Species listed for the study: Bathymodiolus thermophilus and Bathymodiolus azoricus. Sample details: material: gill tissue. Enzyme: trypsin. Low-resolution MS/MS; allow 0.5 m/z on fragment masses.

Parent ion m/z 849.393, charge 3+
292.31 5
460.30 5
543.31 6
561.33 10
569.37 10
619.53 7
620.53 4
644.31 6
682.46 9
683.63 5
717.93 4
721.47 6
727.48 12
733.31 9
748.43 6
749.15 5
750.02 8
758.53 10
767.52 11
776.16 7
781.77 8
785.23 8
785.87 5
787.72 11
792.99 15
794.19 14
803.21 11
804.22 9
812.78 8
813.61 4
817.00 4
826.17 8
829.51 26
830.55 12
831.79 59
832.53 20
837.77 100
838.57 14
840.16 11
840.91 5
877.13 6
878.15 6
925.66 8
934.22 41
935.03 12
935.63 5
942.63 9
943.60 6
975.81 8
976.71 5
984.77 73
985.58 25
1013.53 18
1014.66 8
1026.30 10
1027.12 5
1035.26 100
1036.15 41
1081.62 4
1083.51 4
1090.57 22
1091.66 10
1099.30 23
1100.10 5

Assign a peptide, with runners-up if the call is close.
EGYQTTNEQEHSEAIFLTSSFK, probability 0.99

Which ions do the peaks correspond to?
569.37 y5
682.46 y6
829.51 y7
942.63 y8
1013.53 y9
748.43 y13(2+)
812.78 y14(2+)
877.13 y15(2+)
934.22 y16(2+)
984.77 y17(2+)
1035.26 y18(2+)
1099.30 y19(2+)
733.31 y19(3+)
787.72 y20(3+)
767.52 b13(2+)
1083.51 b19(2+)
460.30 b4-H2O
561.33 b5-H2O
830.55 y7 iso1
943.60 y8 iso1
1014.66 y9 iso1

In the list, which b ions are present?
b13 and b19.

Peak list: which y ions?
y5, y6, y7, y8, y9, y13, y14, y15, y16, y17, y18, y19 and y20.

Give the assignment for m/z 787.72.
What appears at m/z 787.72 is y20(3+), namely the last 20 residues (YQTTNEQEHSEAIFLTSSFK), charge 3+.

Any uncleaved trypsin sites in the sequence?
Count: 0.